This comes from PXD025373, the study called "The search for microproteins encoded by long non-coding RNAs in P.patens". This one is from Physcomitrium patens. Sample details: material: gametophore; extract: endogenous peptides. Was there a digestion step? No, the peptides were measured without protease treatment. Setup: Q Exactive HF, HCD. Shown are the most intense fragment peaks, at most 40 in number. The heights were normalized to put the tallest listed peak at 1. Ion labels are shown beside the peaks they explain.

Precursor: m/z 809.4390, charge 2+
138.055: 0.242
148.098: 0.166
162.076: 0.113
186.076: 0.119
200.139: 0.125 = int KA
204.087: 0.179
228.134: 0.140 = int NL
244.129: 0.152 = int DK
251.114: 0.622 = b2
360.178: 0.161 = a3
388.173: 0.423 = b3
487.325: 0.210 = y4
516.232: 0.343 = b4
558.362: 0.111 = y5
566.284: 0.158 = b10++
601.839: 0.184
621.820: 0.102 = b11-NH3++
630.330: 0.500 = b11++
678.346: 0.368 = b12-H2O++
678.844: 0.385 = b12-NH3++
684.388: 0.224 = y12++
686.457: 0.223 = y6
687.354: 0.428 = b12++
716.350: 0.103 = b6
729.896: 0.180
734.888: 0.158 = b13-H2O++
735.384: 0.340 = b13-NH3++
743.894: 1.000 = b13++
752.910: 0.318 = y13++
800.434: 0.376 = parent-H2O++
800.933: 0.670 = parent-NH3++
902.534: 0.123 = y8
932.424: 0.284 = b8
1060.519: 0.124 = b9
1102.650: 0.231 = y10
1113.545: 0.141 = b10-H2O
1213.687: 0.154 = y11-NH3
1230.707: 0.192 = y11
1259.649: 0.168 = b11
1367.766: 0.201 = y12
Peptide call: [Acetyl]-AHHQSLTDKAKNLL (99%)
Theoretical neutral mass: 1616.8635 Da; Mass error: -0.0 ppm; Share of listed intensity explained: 89%; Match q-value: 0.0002; Source protein: Dehydrin (LOC112273317, A9T1S1); Taxon: Physcomitrium patens; Observed mass: 1616.863 Da